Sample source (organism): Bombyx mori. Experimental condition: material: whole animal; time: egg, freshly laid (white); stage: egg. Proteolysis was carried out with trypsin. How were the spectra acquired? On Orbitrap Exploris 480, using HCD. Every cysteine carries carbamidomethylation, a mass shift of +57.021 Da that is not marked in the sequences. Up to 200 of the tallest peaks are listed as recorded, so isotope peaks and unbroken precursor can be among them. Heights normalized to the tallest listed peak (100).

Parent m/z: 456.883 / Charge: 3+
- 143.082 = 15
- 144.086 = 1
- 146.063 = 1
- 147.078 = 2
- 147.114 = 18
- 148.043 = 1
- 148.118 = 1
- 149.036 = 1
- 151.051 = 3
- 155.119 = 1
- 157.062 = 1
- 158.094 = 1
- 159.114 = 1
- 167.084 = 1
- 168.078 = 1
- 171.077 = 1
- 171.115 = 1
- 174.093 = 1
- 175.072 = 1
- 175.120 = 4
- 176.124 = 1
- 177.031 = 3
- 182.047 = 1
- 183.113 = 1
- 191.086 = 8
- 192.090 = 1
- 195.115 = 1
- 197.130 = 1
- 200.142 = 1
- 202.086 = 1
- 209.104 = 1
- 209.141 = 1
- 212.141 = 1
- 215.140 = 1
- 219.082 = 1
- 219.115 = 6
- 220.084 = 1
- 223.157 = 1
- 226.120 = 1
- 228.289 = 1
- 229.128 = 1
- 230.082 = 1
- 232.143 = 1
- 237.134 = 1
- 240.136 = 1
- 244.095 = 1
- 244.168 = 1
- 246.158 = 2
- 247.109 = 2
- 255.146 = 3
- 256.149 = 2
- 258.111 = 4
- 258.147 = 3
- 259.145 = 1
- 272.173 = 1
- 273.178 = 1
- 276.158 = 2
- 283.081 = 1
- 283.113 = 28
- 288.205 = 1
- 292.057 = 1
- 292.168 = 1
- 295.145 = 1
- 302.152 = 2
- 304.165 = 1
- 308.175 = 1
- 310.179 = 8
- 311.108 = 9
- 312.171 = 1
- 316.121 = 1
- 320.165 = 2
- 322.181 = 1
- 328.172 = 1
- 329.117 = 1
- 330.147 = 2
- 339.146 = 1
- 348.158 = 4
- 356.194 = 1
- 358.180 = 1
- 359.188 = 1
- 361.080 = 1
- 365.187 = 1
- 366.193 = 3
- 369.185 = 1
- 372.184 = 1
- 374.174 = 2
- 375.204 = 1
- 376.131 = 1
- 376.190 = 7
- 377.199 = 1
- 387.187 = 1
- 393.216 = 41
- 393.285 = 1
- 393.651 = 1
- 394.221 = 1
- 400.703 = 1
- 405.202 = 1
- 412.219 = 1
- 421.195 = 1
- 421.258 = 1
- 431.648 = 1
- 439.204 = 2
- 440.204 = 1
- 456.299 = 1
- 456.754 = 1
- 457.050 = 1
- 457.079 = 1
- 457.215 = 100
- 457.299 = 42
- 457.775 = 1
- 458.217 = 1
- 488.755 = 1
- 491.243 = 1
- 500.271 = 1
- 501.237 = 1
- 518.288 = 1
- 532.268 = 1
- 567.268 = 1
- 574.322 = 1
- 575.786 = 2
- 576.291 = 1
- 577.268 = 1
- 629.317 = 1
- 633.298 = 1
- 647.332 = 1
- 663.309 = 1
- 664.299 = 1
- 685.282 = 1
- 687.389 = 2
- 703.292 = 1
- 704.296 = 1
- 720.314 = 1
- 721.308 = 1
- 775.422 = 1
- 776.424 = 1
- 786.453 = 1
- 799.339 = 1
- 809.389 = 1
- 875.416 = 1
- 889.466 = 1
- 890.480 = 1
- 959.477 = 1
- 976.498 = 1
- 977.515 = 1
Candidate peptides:
#1 SMSSSNKELEEK: 99%
Modified residues: none
Calculated mass: 1367.6239 Da
Explained intensity: 12%
Order not fixed by the main ion series: S1-M2
What each peak is: y1 at 147.114 | y1 13C at 148.118 | a2 at 191.086 | a2 13C at 192.090 | b2 at 219.082 | y2-H2O at 258.147 | y2 at 276.158 | y3-H2O at 387.187 | y3 at 405.202 | y8^2 at 488.755 | y4-H2O at 500.271 | y4 at 518.288 | y9^2 at 532.268 | y10-NH3^2 at 567.268 | y10^2 at 575.786 | y10^2 13C at 576.291 | y5-H2O at 629.317 | y5 at 647.332 | y6 at 775.422 | y6 13C at 776.424 | y7 at 889.466 | y8-NH3 at 959.477 | y8 at 976.498